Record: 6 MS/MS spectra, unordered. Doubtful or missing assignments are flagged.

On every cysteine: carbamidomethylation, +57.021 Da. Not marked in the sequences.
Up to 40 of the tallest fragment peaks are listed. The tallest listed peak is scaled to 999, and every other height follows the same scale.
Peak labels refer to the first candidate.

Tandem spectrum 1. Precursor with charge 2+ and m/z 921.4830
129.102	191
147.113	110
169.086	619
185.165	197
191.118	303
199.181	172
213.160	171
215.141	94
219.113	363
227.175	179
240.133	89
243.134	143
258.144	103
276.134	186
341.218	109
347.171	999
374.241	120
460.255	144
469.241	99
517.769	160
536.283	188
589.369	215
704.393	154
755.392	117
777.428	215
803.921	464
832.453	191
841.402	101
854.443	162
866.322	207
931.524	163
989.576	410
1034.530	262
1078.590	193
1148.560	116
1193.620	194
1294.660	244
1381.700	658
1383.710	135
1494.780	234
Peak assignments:
y1-H2O 129.10
y1 147.11
a2 191.12
b2 219.11
y2-NH3 258.14
internal FQ 276.13
b3 347.17
y3 374.24
b4 460.26
y5 589.37
y6 704.39
y7 832.45
y8 931.52
y9 1078.59
y10 1193.62
y11 1294.66
y12 1381.70
y13 1494.78
Peptide candidates: {"AFQISTDFVQDSKVQK as its M+1 isotope": 0.90}

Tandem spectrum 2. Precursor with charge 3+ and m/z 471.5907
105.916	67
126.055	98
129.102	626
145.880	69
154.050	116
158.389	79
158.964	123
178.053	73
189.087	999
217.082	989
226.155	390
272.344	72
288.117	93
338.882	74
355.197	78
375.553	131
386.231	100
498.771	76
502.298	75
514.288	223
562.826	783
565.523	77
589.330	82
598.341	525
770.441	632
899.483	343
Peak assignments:
y1-H2O 129.10
a2 189.09
b2 217.08
internal PK 226.16
b3 288.12
internal PKE 355.20
y9^3 375.55
y8^2 514.29
y9^2 562.83
y10-H2O^2 589.33
y10^2 598.34
y6 770.44
y7 899.48
Peptide candidates: {"SEAPKEPEQLRK as its M+1 isotope": 0.90}

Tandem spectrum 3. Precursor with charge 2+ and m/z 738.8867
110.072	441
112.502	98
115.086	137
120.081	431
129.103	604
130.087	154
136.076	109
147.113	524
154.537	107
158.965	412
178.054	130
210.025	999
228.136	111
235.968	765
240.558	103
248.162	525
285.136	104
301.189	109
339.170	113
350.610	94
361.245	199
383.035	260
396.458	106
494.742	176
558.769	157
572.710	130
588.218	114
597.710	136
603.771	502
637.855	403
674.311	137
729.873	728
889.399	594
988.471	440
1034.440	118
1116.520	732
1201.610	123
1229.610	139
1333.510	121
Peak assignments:
y1-H2O 129.10
y1-NH3 130.09
y1 147.11
internal QV 228.14
y2 248.16
y3 361.25
b9^2 494.74
b10^2 558.77
y11^2 637.86
b6 674.31
prec-H2O^2 729.87
b8 889.40
b9 988.47
b10 1116.52
b11 1229.61
Peptide candidates: {"SN[+0.9840]RVSESQVQLTK": 0.98}

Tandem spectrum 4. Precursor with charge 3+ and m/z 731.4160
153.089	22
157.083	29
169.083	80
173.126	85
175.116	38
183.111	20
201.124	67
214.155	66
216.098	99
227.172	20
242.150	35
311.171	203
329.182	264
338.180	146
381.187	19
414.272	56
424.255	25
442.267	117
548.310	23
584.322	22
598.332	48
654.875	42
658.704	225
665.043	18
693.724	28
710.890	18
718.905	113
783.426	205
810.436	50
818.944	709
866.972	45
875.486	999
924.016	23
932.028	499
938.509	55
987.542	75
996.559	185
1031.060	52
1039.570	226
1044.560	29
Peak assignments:
a2 173.13
b2-H2O 183.11
b2 201.12
internal QI-CO 214.16
internal SQ 216.10
internal QI 242.15
b3-H2O 311.17
b3 329.18
y2 338.18
a4 414.27
b4-H2O 424.26
b4 442.27
y9^2 598.33
y10^2 654.88
y11^2 718.91
y12^2 783.43
y13-NH3^2 810.44
y13^2 818.94
y14-NH3^2 866.97
y14^2 875.49
y15^2 932.03
y7 938.51
y16-NH3^2 987.54
y17-NH3^2 1031.06
y17^2 1039.57
Peptide candidates: {"LSQILAEQLTRPVKFEYR as its M+1 isotope": 0.99}

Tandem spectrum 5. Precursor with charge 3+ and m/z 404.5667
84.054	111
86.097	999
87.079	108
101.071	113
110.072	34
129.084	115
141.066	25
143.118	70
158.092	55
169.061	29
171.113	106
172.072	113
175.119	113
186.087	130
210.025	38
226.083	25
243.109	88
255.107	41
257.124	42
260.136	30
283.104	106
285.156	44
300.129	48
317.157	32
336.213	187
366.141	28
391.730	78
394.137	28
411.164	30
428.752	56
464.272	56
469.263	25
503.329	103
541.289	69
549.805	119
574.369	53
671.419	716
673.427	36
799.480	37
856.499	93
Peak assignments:
L/I immonium 86.10
Q immonium 101.07
a2 143.12
y1-NH3 158.09
b2 171.11
internal GN 172.07
y1 175.12
internal NA 186.09
internal GNA 243.11
internal AGQ 257.12
b3 285.16
internal GNAG 300.13
y6^2 336.21
y7-NH3^2 391.73
y8^2 428.75
y9^2 464.27
y4 503.33
y11-NH3^2 541.29
y11^2 549.81
y5 574.37
y6 671.42
y7 799.48
y8 856.50
Peptide candidates: {"IGNAGQPASIKR": 0.99}

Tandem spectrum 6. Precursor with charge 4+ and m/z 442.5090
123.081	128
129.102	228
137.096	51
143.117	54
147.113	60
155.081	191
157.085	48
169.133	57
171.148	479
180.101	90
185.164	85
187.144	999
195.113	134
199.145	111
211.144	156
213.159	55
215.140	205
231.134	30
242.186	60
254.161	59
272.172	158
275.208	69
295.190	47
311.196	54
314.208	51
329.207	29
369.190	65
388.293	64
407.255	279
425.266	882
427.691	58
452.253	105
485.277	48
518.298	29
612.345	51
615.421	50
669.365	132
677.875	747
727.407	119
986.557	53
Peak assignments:
y1-H2O 129.10
y1 147.11
internal VV-CO 171.15
internal LV-CO 185.16
a2 187.14
internal VV 199.15
internal LV 213.16
b2 215.14
internal LK 242.19
internal PR 254.16
y2 275.21
b3 314.21
internal PRN[+0.9840] 369.19
y3 388.29
y11^3 452.25
y12^3 485.28
y13^3 518.30
y5 615.42
y11-NH3^2 669.37
y11^2 677.88
y12^2 727.41
y8 986.56
Peptide candidates: {"TLVVPRN[+0.9840]NEQNILKK": 0.50, "TLVVPRNN[+0.9840]EQNILKK": 0.35, "TLVVPRNNEQ[+0.9840]NILKK": 0.05}
The site of the modification is ambiguous.

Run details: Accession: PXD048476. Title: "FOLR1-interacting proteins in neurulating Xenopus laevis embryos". The origin of the sample is Xenopus laevis. The study asks how folate receptor 1 (FOLR1) acts during neural tube formation beyond its role in folate transport. FOLR1 was immunoprecipitated from lysates of neurulating Xenopus laevis embryos, and the co-precipitated proteins were identified by LC-MS/MS. Control immunoprecipitations used anti-GFP antibody or normal rabbit IgG. Protease used: trypsin. Measurements were performed with Q Exactive as the instrument.